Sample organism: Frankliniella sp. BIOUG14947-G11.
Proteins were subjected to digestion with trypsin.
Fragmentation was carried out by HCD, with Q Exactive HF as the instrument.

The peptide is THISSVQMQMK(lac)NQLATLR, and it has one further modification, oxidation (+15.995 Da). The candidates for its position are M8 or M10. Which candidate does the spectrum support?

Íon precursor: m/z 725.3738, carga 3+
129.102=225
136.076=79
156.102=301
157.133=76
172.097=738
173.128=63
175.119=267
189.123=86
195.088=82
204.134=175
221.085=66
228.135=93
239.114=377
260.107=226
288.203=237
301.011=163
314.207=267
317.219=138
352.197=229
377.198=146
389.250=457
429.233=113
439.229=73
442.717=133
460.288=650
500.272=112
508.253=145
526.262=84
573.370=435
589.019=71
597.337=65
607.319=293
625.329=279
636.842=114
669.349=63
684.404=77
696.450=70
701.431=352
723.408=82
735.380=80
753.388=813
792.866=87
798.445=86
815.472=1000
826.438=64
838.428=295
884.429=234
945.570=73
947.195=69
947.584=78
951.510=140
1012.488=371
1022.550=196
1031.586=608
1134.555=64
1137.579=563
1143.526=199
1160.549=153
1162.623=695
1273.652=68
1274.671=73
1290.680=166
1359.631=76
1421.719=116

b9 at 1012.488, y9 at 1162.623 and y10 at 1290.680 can be explained by M10 but not by M8. The site turns out to be M10: THISSVQMQM(ox)K(lac)NQLATLR.

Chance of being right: 0.90
Ion assignments:
175.119  y1
228.135  int VQ
239.114  b2
260.107  int QM
288.203  y2
352.197  b3
377.198  b7 2+
389.250  y3
439.229  b4
442.717  b8 2+
460.288  y4
508.253  b5-H2O
526.262  b5
573.370  y5
597.337  a6
607.319  b6-H2O
625.329  b6
636.842  y10-H2O 2+
684.404  y6-NH3
701.431  y6
735.380  b7-H2O
753.388  b7
792.866  b13-NH3 2+
798.445  y7-NH3
815.472  y7
884.429  b8
1012.488  b9
1162.623  y9
1273.652  y10-NH3
1290.680  y10
1359.631  b11
1421.719  y11